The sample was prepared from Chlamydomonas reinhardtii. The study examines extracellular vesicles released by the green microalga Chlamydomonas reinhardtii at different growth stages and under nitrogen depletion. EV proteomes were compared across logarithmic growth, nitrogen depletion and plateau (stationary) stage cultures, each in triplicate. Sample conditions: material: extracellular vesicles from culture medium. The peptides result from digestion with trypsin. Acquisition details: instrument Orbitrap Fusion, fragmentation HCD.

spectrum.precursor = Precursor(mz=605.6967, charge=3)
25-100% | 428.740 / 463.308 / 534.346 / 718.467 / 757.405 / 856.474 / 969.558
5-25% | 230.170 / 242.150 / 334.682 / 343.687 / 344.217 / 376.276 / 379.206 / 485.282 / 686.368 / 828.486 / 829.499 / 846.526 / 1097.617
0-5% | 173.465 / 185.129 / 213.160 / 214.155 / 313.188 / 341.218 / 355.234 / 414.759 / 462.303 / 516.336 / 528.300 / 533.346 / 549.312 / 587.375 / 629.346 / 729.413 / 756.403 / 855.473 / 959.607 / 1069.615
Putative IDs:
- (+229.16)-NPSTGAVLQIAASK(+229.16)	0.99
Modifications: a TMT 6/10/11-plex tag on the N-terminus and a TMT 6/10/11-plex tag on K14 | Chemical formula: C74[13C]8H141N19[15N]2O24 | Mass error: +0.8 ppm | Matched intensity: 83% | Precursor neutral mass: 1814.068 Da
Peak labels: b7 at 856.474, b6 at 757.405, y3 at 534.346, y2 at 463.308, y5 at 718.467, b8 at 969.558, b9 at 1097.617, y1 at 376.276, LQ internal at 242.150, y6 at 846.526, b5 at 686.368, y6-17 at 829.499, cleaved tag at 230.170, b1 at 344.217, a6 at 729.413, y7 at 959.607, b4 at 629.346, LQ-28 internal at 214.155, y6-18(2+) at 414.759, y4-18 at 587.375, b3 at 528.300, VLQ internal at 341.218, VL internal at 213.160, IA internal at 185.129, y3-18 at 516.336, LQI internal at 355.234, a9 at 1069.615, QIA internal at 313.188